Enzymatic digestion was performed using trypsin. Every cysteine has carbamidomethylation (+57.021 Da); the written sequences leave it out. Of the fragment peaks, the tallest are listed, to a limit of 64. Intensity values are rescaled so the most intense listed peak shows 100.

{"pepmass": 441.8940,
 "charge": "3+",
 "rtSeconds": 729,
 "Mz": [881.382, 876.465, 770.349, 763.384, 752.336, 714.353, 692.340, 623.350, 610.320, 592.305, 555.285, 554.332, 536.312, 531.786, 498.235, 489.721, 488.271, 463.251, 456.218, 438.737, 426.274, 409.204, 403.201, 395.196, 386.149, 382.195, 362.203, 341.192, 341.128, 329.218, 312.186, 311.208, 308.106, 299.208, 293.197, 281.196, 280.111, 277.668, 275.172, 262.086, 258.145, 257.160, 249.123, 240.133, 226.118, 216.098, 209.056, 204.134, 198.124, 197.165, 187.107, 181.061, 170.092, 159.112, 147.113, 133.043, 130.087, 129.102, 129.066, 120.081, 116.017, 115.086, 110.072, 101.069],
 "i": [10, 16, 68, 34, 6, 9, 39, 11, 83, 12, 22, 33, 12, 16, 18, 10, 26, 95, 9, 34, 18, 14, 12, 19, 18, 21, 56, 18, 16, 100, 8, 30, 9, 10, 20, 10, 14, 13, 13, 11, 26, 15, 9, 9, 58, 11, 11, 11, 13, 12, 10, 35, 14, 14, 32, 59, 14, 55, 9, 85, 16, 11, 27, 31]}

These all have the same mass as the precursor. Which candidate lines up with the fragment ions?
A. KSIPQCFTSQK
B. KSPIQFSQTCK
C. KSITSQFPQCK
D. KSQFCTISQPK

Answer: A, KSIPQCFTSQK. The counts of b and y ions that match are 11 for A, 5 for B, 3 for C and 2 for D.

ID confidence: high, 99%
Marked peaks:
mz,ion
147.113,y1
275.172,y2
362.203,y3
463.251,y4
610.320,y5
770.349,y6
498.235,y8++
329.218,b3
426.274,b4
554.332,b5
277.668,b5++
129.102,y1-H2O
130.087,y1-NH3
257.160,y2-H2O
258.145,y2-NH3
592.305,y5-H2O
752.336,y6-H2O
881.382,y7-NH3
489.721,y8-NH3++
198.124,b2-H2O
311.208,b3-H2O
216.098,internal-SQ
226.118,internal-PQ
249.123,internal-FT
280.111,internal-CF-CO
308.106,internal-CF
386.149,internal-PQC
120.081,imm(F)
133.043,imm(C(cam))